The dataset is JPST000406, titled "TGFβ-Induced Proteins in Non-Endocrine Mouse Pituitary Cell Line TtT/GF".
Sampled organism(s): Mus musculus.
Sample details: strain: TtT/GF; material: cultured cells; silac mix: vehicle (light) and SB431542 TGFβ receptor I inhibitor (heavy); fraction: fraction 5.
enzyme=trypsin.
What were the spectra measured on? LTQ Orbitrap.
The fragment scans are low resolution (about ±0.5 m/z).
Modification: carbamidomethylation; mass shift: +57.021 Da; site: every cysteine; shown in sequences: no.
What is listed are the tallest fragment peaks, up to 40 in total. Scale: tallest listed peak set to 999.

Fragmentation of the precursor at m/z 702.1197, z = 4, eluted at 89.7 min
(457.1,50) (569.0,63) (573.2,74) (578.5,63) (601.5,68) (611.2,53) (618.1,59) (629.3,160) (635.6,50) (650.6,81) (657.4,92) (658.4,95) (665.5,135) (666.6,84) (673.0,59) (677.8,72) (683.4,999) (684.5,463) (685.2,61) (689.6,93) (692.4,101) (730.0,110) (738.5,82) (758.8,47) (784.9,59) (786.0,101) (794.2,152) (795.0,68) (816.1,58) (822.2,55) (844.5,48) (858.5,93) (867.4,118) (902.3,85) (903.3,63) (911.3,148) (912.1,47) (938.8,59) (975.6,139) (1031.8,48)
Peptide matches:
  K(+6.02)VPDPALEESFQQLQQTLAEEQHK(+6.02) (0.85)
Modifications: a heavy SILAC label on K1 and a heavy SILAC label on K24
Elemental formula: C110[13C]12H193N33O42
Cleavages seen: 5 of 23
Observed mass: 2804.450 Da
Interpreted peaks: y13++ = 794.2, y14++ = 867.4, y15++ = 911.3, y16++ = 975.6, b13++ = 738.5, y5-H2O = 658.4, b12-H2O++ = 665.5, b14-H2O++ = 786.0, y22+++ or y14-H2O++ = 858.5